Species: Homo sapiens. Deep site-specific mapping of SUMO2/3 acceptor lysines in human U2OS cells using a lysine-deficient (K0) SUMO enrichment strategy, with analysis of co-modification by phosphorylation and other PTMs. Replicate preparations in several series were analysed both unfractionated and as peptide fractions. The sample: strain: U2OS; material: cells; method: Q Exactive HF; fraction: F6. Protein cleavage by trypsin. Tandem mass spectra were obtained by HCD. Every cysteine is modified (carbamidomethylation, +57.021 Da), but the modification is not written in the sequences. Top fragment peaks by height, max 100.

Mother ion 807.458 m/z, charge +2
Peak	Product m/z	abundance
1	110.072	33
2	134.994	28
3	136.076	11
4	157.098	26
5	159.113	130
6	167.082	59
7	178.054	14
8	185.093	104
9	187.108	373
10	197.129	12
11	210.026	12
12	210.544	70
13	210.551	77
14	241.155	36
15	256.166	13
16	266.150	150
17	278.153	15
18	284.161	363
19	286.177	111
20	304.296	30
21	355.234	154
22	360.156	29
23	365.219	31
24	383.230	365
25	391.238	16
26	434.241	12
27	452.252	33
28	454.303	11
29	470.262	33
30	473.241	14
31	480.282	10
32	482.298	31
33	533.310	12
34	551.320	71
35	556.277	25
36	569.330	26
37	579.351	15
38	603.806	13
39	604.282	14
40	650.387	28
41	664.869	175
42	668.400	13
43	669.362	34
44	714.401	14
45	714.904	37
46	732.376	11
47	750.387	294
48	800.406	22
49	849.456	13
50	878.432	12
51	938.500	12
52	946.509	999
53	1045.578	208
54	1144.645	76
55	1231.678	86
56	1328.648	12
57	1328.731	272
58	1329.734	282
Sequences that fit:
1) SVVPSVVPVPFDIMK (confidence 0.99)
Share of listed intensity explained: 90%
Backbone bonds with an ion: 10 of 14
Organism: Homo sapiens
Measured neutral mass: 1612.901 Da
Fragment assignments:
- y_2, 278.153
- y_3, 391.238
- y_6, 750.387
- y_7, 849.456
- y_8, 946.509
- y_9, 1045.578
- y_10, 1144.645
- y_11, 1231.678
- y_12, 1328.731
- y_12^2+, 664.869
- y_13^2+, 714.401
- b_2, 187.108
- b_3, 286.177
- b_4, 383.230
- b_5, 470.262
- b_6, 569.330
- b_7, 668.400
- y_6-H2O, 732.376
- b_4-H2O, 365.219
- b_5-H2O, 452.252
- b_6-H2O, 551.320
- b_7-H2O, 650.387
- a_2, 159.113
- a_4, 355.234
- internal PS-CO, 157.098
- internal PS-H2O, 167.082
- internal PS, 185.093
- internal VP, 197.129
- internal VPS-H2O, 266.150
- internal VPS, 284.161
- internal PFD, 360.156
- internal PFDI, 473.241
- internal PSVVP, 480.282
- internal PVPFD, 556.277
- internal PSVVPV, 579.351
- internal PFDIM, 604.282
- internal PVPFDI, 669.362
- y_12 M+1, 1329.734